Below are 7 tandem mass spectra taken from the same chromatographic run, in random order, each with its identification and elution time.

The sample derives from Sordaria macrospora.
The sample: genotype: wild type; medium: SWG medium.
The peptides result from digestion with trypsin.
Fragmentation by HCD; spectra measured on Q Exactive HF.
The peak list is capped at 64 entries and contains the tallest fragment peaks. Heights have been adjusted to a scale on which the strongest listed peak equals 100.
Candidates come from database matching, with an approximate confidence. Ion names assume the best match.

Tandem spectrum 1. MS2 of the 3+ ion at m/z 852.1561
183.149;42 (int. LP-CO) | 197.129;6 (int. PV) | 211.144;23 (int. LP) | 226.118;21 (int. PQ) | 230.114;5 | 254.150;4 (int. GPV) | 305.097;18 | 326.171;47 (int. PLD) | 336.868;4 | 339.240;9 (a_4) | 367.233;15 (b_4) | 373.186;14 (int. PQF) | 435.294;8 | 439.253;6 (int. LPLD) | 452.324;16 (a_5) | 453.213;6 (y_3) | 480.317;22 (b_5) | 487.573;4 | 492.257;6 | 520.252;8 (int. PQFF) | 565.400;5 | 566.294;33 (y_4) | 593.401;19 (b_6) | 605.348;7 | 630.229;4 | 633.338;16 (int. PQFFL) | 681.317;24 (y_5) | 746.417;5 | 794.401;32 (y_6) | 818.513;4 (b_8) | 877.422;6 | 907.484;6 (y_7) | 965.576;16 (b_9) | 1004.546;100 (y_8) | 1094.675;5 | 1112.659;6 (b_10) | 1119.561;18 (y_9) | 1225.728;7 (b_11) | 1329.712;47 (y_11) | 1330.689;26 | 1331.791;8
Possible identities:
#1 LGPVILPQFFLPLDPILDIYDR 99%
Elution time: 95.0 minutes

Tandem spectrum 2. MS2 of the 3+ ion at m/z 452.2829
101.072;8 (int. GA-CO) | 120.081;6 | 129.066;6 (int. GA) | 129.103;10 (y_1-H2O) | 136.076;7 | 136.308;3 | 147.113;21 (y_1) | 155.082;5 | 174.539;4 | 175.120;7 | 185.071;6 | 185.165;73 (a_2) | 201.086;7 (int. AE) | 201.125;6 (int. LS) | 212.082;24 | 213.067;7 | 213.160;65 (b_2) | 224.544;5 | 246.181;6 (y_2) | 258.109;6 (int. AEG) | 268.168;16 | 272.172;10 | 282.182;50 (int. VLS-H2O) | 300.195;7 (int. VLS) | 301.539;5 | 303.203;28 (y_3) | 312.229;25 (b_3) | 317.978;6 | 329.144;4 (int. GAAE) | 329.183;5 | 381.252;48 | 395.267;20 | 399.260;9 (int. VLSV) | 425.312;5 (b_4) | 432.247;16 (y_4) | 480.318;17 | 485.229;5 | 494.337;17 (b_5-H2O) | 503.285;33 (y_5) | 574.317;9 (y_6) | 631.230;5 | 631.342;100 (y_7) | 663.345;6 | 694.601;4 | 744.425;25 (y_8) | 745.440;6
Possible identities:
#1 VIVLSVLGAAEGVK 99%
Elution time: 60.6 minutes

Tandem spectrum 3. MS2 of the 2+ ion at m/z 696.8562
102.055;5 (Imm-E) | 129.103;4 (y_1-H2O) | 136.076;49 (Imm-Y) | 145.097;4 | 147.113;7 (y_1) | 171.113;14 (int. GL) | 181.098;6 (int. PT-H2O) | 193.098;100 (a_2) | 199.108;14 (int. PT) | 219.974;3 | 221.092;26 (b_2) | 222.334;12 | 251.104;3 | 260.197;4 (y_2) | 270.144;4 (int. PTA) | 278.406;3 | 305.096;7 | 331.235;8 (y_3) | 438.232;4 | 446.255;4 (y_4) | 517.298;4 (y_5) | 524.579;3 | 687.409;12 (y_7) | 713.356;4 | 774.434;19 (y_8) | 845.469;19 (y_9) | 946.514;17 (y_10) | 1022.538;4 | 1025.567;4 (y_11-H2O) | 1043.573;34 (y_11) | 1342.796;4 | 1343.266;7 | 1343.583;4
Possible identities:
#1 GYEPTASGLADALK 99%
Elution time: 41.8 minutes

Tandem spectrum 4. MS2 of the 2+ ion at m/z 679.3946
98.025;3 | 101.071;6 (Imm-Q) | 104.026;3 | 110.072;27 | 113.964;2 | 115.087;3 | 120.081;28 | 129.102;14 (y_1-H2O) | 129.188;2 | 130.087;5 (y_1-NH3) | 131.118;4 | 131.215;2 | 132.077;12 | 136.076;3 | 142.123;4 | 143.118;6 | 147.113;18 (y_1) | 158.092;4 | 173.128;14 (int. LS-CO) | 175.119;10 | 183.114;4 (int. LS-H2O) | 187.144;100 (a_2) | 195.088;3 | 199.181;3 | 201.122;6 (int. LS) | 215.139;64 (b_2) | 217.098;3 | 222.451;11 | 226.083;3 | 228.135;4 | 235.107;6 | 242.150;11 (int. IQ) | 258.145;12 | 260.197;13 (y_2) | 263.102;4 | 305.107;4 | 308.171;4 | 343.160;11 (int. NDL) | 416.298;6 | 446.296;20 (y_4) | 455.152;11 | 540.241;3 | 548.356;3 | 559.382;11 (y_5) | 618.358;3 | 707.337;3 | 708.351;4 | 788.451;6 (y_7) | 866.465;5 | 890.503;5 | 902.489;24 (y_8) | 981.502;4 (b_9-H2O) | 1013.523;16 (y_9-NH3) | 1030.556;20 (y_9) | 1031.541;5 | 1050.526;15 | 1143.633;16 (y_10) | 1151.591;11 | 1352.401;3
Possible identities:
#1 TLIQNNDLSVLK 90%
Elution time: 41.5 minutes

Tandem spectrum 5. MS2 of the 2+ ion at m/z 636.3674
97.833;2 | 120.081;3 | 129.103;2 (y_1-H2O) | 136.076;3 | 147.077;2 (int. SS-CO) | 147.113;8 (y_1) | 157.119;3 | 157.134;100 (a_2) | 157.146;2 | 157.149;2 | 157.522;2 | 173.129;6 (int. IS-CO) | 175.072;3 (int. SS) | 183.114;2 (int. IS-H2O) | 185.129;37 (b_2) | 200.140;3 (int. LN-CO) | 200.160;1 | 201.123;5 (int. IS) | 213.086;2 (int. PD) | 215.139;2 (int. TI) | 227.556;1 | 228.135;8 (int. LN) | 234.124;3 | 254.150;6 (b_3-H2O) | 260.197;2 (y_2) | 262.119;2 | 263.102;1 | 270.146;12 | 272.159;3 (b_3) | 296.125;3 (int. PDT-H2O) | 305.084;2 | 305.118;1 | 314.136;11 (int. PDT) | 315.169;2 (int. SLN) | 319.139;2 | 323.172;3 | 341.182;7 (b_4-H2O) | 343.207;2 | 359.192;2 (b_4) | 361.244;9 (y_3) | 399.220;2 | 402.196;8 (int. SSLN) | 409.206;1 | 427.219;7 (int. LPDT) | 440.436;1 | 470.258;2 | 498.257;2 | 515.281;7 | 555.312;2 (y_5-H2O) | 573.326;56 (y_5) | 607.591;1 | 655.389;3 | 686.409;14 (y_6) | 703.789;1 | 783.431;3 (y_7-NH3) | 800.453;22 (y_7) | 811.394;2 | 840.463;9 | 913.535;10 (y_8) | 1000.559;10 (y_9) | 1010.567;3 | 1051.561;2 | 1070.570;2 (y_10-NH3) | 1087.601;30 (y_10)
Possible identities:
#1 AISSLNLPDTIK 99%
Elution time: 43.3 minutes

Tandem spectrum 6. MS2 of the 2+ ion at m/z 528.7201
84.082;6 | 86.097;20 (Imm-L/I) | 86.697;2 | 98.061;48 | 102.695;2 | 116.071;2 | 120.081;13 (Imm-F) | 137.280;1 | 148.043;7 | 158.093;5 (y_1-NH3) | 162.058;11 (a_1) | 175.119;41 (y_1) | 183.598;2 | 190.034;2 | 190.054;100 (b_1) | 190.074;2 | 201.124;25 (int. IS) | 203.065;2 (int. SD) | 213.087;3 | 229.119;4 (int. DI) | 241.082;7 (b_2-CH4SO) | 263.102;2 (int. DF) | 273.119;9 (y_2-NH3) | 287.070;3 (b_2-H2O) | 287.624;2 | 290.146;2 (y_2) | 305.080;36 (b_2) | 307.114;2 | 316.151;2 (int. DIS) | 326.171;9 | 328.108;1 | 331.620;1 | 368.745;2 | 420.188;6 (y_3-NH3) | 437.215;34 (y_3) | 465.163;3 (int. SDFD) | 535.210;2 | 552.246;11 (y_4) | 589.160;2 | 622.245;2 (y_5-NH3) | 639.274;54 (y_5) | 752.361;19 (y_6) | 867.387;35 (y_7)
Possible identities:
#1 (+42.01)-M(+15.99)DISDFDR 99%
Elution time: 40.7 minutes

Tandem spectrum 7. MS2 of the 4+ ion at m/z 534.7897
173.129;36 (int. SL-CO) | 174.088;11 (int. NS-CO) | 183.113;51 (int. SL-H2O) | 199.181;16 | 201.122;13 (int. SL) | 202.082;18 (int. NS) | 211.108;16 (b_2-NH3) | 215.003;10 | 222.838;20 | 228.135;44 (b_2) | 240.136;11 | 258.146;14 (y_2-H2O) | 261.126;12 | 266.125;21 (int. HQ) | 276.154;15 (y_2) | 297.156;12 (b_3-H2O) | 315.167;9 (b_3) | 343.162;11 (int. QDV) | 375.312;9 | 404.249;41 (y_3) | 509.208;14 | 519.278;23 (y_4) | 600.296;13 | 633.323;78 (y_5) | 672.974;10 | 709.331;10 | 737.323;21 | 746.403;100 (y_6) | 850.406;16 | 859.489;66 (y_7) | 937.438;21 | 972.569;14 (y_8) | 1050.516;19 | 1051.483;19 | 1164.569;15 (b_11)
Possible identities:
#1 LNSLGAHQDVELLLNDKEK 99%
Elution time: 34.3 minutes